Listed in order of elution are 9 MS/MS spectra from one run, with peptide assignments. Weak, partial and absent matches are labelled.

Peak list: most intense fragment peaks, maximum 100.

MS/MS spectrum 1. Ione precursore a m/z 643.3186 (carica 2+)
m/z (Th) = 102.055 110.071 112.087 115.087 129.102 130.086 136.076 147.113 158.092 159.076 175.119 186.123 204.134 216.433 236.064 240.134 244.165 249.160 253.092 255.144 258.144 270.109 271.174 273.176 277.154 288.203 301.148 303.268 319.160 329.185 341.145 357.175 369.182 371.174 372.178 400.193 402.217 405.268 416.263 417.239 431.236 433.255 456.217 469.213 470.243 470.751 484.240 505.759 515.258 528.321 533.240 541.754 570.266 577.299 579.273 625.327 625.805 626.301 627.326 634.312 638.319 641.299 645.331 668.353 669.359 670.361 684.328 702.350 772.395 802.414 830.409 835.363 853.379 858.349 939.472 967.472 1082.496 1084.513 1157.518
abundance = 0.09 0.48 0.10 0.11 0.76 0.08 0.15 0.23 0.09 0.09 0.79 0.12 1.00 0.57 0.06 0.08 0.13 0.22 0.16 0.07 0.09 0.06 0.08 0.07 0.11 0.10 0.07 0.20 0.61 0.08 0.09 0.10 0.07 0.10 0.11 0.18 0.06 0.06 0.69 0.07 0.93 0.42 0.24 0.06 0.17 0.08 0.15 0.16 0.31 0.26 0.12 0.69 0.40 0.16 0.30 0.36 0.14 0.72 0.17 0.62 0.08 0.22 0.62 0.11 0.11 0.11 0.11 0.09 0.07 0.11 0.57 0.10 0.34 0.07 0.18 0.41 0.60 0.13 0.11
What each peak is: y1 +K = 147.113; y2 +G = 204.134; y3 +D = 319.160; y4 +H = 456.217; y6 +GQ = 641.299; y8 +PD = 853.379; b2 +LY = 277.154; b3 +R = 433.255; b5 +PD = 645.331; b6 +G = 702.350; b7 +Q = 830.409; b8 +H = 967.472; b8++ = 484.240; b9 +D = 1082.496; b9++ = 541.754; b10++ +G = 570.266; y1-H2O = 129.102; y1-NH3 = 130.086; y2-H2O = 186.123; y3-H2O = 301.148; y8-H2O = 835.363; b5-H2O = 627.326; b9-NH3++ = 533.240; a2 = 249.160; a7 = 802.414; a8 = 939.472; prec-H2O++ = 634.312; internal-HD = 253.092; internal-PDG = 270.109; imm(H) = 110.071; imm(R-NH3) = 112.087; imm(Y) = 136.076
Match: LYRPDGQHDGK (very strong)
Bonds covered: 8 of 10; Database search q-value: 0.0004; From protein: Contactin-1 (CNTN1, Q12860); Taxon: Homo sapiens

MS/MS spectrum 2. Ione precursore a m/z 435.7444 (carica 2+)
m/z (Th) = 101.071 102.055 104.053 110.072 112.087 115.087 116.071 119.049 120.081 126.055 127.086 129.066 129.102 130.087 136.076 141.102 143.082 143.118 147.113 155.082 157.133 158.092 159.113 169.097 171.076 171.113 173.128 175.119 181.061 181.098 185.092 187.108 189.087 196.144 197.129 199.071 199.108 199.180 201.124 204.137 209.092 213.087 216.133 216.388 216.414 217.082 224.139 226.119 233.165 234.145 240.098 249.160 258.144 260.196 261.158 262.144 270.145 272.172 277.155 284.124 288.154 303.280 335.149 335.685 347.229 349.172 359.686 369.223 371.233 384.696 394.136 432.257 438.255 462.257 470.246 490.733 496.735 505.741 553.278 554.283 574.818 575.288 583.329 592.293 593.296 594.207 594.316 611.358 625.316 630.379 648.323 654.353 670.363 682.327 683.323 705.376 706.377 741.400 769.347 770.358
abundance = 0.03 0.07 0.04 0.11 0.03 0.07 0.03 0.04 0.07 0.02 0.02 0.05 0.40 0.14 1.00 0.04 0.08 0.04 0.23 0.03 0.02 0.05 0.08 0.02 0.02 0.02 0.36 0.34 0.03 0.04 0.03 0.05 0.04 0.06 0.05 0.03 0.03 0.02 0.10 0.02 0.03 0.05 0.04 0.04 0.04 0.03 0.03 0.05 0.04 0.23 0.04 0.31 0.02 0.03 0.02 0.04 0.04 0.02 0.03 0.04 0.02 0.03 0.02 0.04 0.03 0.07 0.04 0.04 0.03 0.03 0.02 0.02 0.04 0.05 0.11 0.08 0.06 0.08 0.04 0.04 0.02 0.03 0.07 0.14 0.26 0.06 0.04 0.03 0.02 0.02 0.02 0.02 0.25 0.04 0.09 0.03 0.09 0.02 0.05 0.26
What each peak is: y1 +R = 175.119; y4 +SHA = 470.246; y5 +L = 583.329; y6 +S = 670.363; y6++ = 335.685; b2 +SL = 201.124; b3 +S = 288.154; y1-NH3 = 158.092; b3-H2O = 270.145; a2 = 173.128; imm(H) = 110.072; imm(R-NH3) = 112.087
Match: SLSLSHAR (strong)
Bonds covered: 4 of 7; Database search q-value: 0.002; From protein: D-glutamate cyclase, mitochondrial (DGLUCY, Q7Z3D6); Taxon: Homo sapiens

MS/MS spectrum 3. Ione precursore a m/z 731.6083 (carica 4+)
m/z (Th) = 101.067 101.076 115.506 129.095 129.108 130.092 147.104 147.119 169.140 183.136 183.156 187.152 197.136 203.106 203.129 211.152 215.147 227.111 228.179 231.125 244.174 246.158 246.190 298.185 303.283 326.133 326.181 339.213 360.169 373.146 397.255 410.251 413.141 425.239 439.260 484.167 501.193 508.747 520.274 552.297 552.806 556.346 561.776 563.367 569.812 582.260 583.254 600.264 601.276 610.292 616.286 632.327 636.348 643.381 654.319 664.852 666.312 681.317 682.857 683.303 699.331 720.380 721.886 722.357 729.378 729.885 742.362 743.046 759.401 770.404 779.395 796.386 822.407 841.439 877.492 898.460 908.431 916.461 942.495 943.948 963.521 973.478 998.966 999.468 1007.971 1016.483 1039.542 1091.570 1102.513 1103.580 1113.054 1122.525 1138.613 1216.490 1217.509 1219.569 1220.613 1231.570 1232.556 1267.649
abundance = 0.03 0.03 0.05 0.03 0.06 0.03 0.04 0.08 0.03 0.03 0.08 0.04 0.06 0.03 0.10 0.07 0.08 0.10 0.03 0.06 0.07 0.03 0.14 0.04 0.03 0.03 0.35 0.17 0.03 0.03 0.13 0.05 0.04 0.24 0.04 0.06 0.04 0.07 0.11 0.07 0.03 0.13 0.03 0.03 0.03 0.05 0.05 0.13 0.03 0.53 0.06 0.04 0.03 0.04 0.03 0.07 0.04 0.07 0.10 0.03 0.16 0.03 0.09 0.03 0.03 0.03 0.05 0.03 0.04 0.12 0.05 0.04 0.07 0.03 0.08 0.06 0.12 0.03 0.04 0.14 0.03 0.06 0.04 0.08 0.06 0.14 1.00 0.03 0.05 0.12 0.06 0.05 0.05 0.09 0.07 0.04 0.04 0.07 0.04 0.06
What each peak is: y5 = 556.346; y6 +S = 643.381; y8 +PH = 877.492; y10 +PE = 1103.580; y10++ = 552.297; y12++ +PA = 636.348; y13++ +G = 664.852; y14++ +E = 729.378; y16++ +GE = 822.407; y18++ +GD = 908.431; y19++ +A = 943.948; y20++ +Q = 1007.971; y22++ +PL = 1113.054; y22+++ = 742.362; b5 = 501.193; b6 +V = 600.264; b7 +V = 699.331; b8 +P = 796.386; y20-H2O++ = 998.966; y20-NH3++ = 999.468; b5-NH3 = 484.167; b6-H2O = 582.260; b7-H2O = 681.317; y14++ M+1 = 729.885
Match: QEN[+0.9840]GAVVPLQAGDGEEGPAPEPHSPPSKK (very strong)
Bonds covered: 15 of 28; From protein: Proline-rich transmembrane protein 2 (PRRT2, Q7Z6L0); Taxon: Homo sapiens

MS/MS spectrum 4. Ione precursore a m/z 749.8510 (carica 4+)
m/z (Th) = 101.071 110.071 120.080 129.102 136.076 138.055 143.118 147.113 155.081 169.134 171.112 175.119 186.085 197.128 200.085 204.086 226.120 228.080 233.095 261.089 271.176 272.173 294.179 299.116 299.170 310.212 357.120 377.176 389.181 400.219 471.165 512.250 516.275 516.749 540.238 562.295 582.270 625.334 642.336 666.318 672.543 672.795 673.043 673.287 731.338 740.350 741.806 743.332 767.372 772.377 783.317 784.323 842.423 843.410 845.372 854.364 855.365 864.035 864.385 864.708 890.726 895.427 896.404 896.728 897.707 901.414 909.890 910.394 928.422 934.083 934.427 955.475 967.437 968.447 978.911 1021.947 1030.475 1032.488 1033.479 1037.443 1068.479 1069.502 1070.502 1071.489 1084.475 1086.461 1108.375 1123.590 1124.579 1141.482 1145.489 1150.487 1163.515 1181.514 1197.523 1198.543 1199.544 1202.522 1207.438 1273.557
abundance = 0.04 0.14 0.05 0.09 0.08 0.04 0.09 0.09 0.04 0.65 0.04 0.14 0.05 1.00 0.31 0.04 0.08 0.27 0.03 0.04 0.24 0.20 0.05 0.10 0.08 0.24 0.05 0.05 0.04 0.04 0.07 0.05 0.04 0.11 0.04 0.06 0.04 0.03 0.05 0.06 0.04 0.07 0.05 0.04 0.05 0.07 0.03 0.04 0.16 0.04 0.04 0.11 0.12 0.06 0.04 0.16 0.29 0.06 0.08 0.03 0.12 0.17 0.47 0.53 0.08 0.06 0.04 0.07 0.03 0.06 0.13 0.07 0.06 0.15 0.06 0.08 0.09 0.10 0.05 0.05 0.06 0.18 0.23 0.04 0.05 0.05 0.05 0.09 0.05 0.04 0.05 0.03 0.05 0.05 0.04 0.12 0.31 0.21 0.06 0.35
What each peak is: y1 +R = 175.119; y6 = 666.318; y7 +T = 767.372; y8 +Q = 895.427; y9 +H = 1032.488; y9++ = 516.749; y10 +M = 1163.515; y10++ = 582.270; y16++ = 909.890; y18++ +SH = 1021.947; y23+++ = 864.035; y24+++ +P = 896.404; y24++++ = 672.543; y25+++ +L = 934.083; b2 +PV = 197.128; b3 +L = 310.212; y20-NH3++ = 1141.482; a2 = 169.134; internal-PGA = 226.120; internal-PGAY = 389.181; imm(Q) = 101.071; imm(H) = 110.071; imm(Y) = 136.076; y24++++ M+1 = 672.795; y24++++ M+2 = 673.043; y24++++ M+3 = 673.287; y16++ M+1 = 910.394
Match: PVLPGAYQQSHSQGYGYMHQTSVSSMR (strong)
Bonds covered: 11 of 26; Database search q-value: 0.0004; From protein: Nebulette (NEBL, O76041); Taxon: Homo sapiens

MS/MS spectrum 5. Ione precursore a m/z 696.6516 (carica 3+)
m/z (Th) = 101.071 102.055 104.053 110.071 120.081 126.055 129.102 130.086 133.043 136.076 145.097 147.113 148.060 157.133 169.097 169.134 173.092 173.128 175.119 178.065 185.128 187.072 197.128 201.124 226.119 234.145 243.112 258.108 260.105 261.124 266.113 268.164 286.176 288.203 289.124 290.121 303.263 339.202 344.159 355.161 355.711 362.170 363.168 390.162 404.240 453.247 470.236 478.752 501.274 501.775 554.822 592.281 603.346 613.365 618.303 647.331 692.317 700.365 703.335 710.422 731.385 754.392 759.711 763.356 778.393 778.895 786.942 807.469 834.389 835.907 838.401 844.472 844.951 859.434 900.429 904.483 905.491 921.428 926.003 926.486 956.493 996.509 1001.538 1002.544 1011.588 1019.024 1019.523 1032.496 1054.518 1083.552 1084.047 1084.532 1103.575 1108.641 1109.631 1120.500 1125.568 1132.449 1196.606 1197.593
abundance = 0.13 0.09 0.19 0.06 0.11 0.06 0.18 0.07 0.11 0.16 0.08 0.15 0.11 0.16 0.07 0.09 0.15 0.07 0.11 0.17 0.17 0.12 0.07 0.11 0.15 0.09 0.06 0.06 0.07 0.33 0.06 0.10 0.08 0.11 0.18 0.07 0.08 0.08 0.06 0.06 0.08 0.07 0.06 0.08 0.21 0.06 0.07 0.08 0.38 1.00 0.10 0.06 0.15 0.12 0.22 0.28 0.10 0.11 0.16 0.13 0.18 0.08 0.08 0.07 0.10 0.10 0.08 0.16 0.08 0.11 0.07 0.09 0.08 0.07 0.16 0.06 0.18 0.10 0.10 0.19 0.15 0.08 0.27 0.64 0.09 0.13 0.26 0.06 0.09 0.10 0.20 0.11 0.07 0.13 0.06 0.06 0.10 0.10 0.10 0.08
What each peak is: y1 +R = 175.119; y5 = 618.303; y6 +I = 731.385; y8 +PQ = 956.493; y8++ = 478.752; y13++ = 778.393; y14++ +N[+0.9840] = 835.907; y15++ +E = 900.429; b9 = 1132.449; y8-NH3++ = 470.236; a1 = 133.043; imm(Q) = 101.071; imm(E) = 102.055; y13++ M+1 = 778.895
Match: C[+57.0215]QEN[+0.9840]GRWEAPQISC[+57.0215]VPR (weak)

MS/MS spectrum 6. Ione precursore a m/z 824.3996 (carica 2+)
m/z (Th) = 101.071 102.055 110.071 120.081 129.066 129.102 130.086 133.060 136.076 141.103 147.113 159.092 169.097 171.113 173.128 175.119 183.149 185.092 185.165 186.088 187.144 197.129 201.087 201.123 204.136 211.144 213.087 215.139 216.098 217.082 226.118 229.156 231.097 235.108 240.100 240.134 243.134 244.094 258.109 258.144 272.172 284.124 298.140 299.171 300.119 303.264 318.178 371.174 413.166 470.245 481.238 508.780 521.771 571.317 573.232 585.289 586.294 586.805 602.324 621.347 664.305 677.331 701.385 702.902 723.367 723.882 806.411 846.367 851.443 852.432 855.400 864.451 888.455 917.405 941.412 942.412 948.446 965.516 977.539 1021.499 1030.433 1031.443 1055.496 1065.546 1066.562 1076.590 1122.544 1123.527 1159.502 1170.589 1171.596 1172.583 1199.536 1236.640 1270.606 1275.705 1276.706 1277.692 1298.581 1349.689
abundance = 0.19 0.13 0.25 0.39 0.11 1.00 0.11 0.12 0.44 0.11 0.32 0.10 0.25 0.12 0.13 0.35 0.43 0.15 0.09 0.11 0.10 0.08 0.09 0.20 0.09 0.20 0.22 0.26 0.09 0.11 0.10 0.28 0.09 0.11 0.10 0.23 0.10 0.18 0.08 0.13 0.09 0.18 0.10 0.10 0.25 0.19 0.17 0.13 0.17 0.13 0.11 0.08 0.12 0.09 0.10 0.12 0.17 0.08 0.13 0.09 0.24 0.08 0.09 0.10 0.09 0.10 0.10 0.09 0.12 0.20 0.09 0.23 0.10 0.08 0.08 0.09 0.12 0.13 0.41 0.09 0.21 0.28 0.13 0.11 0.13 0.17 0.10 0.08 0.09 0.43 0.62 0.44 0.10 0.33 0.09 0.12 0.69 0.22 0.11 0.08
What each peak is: y1 +K = 147.113; y2 +G = 204.136; y3 +N = 318.178; y4 +Y = 481.238; y8 = 1021.499; y9 +T = 1122.544; b2 +DP = 213.087; b3 +A = 284.124; b4 +E = 413.166; y1-H2O = 129.102; y1-NH3 = 130.086; a2 = 185.092; imm(E) = 102.055; imm(Y) = 136.076
Match: DPAELTYYTLYNGK (strong)
Bonds covered: 9 of 13; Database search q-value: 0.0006; From protein: UPF0606 protein KIAA1549L (KIAA1549L, Q6ZVL6); Taxon: Homo sapiens

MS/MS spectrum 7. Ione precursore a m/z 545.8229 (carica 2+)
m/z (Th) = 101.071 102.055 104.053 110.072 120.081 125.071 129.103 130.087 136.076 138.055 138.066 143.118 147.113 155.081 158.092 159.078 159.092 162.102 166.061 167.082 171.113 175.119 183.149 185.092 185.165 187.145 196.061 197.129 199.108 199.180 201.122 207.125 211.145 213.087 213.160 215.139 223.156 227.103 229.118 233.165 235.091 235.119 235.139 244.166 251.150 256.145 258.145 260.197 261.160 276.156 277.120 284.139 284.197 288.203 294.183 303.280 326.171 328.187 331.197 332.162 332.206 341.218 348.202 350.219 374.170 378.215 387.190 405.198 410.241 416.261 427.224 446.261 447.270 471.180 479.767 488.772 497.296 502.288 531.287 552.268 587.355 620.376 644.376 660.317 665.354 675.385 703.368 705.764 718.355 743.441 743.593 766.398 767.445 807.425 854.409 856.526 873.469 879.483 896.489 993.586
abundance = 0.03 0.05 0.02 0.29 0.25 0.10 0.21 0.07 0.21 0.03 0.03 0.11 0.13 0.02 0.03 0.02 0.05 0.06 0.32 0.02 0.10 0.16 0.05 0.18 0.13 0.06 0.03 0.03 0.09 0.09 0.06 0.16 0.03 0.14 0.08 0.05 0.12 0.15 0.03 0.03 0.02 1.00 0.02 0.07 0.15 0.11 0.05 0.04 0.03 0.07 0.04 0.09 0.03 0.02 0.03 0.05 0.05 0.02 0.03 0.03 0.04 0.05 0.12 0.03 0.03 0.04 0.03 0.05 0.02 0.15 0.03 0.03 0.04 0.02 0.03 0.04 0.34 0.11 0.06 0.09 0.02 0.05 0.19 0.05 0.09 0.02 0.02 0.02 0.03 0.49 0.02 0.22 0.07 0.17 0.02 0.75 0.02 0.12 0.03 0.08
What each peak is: y1 +R = 175.119; y2 +L = 288.203; y3 +Q = 416.261; y4 +D = 531.287; y5 +L = 644.376; y6 +V = 743.441; y7 +L = 856.526; y8 +H = 993.586; y8++ = 497.296; b2 +PH = 235.119; b3 +L = 348.202; b4 +V = 447.270; b6 +LD = 675.385; y1-NH3 = 158.092; a2 = 207.125; internal-LV-CO = 185.165; internal-LD-CO = 201.122; internal-LV = 213.160; internal-HL-CO = 223.156; internal-LD = 229.118; internal-HL = 251.150; internal-VLD = 328.187; internal-HLV = 350.219; imm(Q) = 101.071; imm(H) = 110.072
Match: PHLVLDQLR (very strong)
Bonds covered: 8 of 8; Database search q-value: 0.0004

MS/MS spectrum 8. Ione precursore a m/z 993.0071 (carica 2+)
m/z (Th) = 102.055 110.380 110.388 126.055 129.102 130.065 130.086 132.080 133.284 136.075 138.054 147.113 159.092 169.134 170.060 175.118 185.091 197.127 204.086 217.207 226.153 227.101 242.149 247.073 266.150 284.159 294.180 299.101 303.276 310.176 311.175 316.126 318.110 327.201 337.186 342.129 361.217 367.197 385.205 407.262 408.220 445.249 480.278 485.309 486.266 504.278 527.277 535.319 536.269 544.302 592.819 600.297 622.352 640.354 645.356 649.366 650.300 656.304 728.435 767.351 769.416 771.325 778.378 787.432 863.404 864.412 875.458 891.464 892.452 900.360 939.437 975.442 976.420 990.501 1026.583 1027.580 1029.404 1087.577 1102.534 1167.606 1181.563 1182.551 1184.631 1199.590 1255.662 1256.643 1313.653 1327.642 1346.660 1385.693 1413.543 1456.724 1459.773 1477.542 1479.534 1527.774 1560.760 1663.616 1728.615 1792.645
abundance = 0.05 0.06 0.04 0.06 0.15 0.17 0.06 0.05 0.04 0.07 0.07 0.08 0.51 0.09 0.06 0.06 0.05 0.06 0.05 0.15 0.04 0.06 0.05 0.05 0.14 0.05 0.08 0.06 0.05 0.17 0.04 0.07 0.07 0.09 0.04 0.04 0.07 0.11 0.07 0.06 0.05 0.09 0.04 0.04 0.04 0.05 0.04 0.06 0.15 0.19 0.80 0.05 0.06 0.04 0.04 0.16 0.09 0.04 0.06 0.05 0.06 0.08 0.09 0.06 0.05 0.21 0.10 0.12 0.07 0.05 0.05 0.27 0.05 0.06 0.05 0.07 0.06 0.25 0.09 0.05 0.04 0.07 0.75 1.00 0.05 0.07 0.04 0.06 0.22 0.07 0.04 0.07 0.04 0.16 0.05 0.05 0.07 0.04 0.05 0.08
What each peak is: y1 +R = 175.118; y4 +GNV = 445.249; y7 +AIV = 728.435; y10 +AN[+0.9840]I = 1027.580; y12 +ND = 1256.643; y13 +E = 1385.693; y14 +A = 1456.724; y15 +A = 1527.774; b3 +VLN = 327.201; b3-NH3 = 310.176; imm(E) = 102.055
Match: VLNMAAENDAN[+0.9840]IAIVGNVR (weak); alternatively VLNMAAEN[+0.9840]DANIAIVGNVR (very weak)
The site of the modification is ambiguous.

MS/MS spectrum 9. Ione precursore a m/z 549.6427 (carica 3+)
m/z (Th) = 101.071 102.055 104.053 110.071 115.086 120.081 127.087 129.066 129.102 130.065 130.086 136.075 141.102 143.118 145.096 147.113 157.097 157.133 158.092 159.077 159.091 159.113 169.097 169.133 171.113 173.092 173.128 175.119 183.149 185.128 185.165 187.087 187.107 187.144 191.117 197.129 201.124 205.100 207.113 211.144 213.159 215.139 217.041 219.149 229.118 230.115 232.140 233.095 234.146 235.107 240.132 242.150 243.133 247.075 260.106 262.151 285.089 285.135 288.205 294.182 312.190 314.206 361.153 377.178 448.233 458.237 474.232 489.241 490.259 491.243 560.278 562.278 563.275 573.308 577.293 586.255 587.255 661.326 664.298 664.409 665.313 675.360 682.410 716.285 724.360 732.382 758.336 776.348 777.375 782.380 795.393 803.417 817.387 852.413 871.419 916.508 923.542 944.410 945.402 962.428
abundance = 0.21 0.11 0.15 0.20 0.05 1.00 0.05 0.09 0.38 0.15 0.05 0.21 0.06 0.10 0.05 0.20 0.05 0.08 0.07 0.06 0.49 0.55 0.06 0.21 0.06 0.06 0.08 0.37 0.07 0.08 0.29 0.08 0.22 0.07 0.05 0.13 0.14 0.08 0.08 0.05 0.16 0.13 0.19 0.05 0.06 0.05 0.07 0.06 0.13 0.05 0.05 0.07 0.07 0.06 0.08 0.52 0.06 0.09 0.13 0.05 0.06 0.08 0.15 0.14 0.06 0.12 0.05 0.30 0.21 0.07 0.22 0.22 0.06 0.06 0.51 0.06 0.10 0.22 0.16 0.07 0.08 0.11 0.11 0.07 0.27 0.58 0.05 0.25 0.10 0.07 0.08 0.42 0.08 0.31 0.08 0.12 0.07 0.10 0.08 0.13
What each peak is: y1 +R = 175.119; y2 +S = 262.151; y3 +N[+0.9840] = 377.178; y4 +L = 490.259; y5 +S = 577.293; y6 +F = 724.360; y7 +A = 795.393; y8 +G = 852.413; b2 +LE = 243.133; b6 = 682.410; b9 +IGA = 923.542; y1-NH3 = 158.092; y7-H2O = 777.375; b6-H2O = 664.409; a2 = 215.139; internal-IGA = 242.150; internal-PLT-H2O = 294.182; internal-PLT = 312.190; imm(E) = 102.055; imm(F) = 120.081
Match: LEKPLTIGAFSLN[+0.9840]SR (very strong)
Bonds covered: 10 of 14; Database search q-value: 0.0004; From protein: Copine-5 (CPNE5, Q9HCH3); Taxon: Homo sapiens

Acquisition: Organism of origin: Homo sapiens. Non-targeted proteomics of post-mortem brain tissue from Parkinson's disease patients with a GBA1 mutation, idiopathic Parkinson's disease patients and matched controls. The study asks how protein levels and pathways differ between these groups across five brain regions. Tissue lysed in 5% SDS, S-Trap digestion with trypsin, nanoUPLC C18 (T3 HSS) 150 min gradient, Q Exactive HFX, data-dependent acquisition Top20. The sample: material: brain tissue; clinical group: idiopathic Parkinson's disease. The digest was prepared with trypsin. Ions fragmented via HCD.